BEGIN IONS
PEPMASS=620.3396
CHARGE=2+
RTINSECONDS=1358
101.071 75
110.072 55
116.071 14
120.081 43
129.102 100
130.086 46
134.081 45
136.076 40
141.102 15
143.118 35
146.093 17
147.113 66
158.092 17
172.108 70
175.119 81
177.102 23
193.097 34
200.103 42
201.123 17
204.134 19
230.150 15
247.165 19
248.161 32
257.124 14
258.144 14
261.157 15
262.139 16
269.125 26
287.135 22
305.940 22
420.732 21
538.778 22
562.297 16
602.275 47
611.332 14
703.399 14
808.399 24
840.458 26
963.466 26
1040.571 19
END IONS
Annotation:
- 147.113: y1 +K
- 248.161: y2 +T
- 703.399: y7
- 840.458: y8 +H
- 420.732: y8^2+
- 1040.571: y10 +SL
- 200.103: b2 +(+57.02)-AA
- 287.135: b3 +S
- 808.399: b8
- 129.102: y1-H2O
- 130.086: y1-NH3
- 230.150: y2-H2O
- 269.125: b3-H2O
- 101.071: a1
- 172.108: a2
- 611.332: precursor-H2O^2+
- 201.123: int. SL
- 110.072: Imm-H
Proposed peptide: (+57.02)-AASLHDGVLATK
Estimated probability: 0.70
Neutral mass: 1238.665 Da

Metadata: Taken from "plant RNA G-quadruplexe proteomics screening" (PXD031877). Origin (species): Arabidopsis thaliana. Conditions of this sample: material: 7-day-old seedling lysate. Cleaved with trypsin. The mass spectrometer was Q Exactive HF-X.